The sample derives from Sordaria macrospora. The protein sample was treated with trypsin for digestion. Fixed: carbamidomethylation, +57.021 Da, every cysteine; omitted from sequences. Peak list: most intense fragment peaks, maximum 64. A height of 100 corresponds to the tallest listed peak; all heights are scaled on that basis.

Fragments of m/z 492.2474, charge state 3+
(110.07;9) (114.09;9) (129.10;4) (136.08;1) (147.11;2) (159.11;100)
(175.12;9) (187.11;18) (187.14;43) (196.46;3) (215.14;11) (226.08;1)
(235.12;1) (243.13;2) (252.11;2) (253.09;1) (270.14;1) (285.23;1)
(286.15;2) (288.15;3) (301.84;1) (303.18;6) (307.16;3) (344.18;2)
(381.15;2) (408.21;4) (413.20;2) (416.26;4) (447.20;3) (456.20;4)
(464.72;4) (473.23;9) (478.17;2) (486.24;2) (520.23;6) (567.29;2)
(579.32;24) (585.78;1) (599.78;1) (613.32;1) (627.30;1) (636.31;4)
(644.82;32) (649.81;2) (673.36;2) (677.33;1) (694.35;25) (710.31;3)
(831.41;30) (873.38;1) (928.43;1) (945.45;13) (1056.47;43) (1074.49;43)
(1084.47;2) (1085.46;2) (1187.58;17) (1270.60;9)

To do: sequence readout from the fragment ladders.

Precursor record: m/z 492.2474 | charge 3+ | neutral mass 1473.720 Da.

y series, read from the C-terminus, beginning at water plus a proton (19.018):
y1 175.12: +156.10 = R
y2 303.18: +128.06 = Q
y3 416.26: +113.08 = L/I
y4 579.32: +163.06 = Y
y5 694.35: +115.03 = D
y6 831.41: +137.06 = H
y7 945.45: +114.04 = N
y8 1074.49: +129.04 = E
y9 1187.58: +113.09 = L/I
From the last y ion to the intact peptide (MH+): 287.15 = a gap (could be M + R, in either order)

b ions, from the N-terminus, starting at a proton (1.007):
b2 187.11: +186.10 = a gap (could be S + V, in either order)
b3 288.15: +101.04 = T

Reading, N- to C-terminus: (186.10 Da)TLENHDYLQR (unresolved stretches are given as masses). L = Leu or Ile.

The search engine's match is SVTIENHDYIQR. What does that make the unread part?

Gap 186.10 -> SV (186.100)
Its calculated mass is 1473.721 Da, and the precursor gives 1473.720.

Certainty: near certain, 99%
Peak assignments:
| m/z | ion |
|---|---|
| 110.07 | H immonium |
| 136.08 | Y immonium |
| 159.11 | a2 |
| 175.12 | y1 |
| 187.11 | b2 |
| 187.14 | int(TI-CO) |
| 215.14 | int(TI) |
| 243.13 | int(IE) |
| 252.11 | int(NH) |
| 253.09 | int(HD) |
| 270.14 | b3-H2O |
| 286.15 | y2-NH3 |
| 288.15 | b3 |
| 303.18 | y2 |
| 344.18 | int(TIE) |
| 381.15 | int(ENH) |
| 416.26 | y3 |
| 464.72 | y7-NH3++ |
| 473.23 | y7++ |
| 486.24 | precursor-H2O+++ |
| 579.32 | y4 |
| 585.78 | y9-NH3++ |
| 627.30 | b6-NH3 |
| 636.31 | y10-NH3++ |
| 644.82 | y10++ |
| 677.33 | y5-NH3 |
| 694.35 | y5 |
| 831.41 | y6 |
| 928.43 | y7-NH3 |
| 945.45 | y7 |
| 1074.49 | y8 |
| 1187.58 | y9 |